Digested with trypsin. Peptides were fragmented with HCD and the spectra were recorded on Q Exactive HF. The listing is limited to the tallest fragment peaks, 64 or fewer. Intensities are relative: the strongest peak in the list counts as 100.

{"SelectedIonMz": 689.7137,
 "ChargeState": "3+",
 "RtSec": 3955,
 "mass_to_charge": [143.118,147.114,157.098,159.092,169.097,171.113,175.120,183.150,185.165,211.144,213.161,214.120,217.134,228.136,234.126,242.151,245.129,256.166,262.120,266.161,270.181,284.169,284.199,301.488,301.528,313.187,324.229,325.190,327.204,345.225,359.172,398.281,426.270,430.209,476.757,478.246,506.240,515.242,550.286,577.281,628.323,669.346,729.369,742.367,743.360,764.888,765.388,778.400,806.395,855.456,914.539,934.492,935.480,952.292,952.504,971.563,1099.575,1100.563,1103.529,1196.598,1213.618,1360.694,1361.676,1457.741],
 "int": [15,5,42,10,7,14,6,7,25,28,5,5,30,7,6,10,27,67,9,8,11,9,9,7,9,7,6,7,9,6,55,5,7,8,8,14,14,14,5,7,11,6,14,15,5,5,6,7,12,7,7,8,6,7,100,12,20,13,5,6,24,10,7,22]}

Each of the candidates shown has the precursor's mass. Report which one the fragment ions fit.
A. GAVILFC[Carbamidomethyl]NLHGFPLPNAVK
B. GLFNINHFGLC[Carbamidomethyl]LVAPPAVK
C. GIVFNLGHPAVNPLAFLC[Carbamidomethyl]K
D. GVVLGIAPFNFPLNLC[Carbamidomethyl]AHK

Choice D (GVVLGIAPFNFPLNLC[Carbamidomethyl]AHK). Series b and y, matched ions: 2 for A, 3 for B, 3 for C and 18 for D.

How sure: 99%
What each peak is:
952.504: y8
256.166: b3
359.172: PFN internal
157.098: b2
217.134: PF-CO internal
211.144: PL internal
245.129: PF internal
185.165: VL-CO internal
1213.618: y10
1457.741: y12
1099.575: y9
143.118: LG-CO internal
742.367: y6
506.240: PFNF internal
171.113: LG internal
515.242: y4
729.369: y12^2
628.323: y5
270.181: VLG internal
242.151: GIA internal
1360.694: y11
284.199: LGI internal
262.120: FN internal
284.169: y2
266.161: y2-H2O
476.757: y8^2
430.209: APFN internal
426.270: b5
228.136: LN internal
325.190: PLN internal
169.097: AP internal
183.150: PL-CO internal
855.456: y7
765.388: y13^2 isotope
935.480: y8-NH3
234.126: FN-CO internal
1196.598: y10-NH3
764.888: y13^2
213.161: VL internal
147.114: y1
550.286: y9^2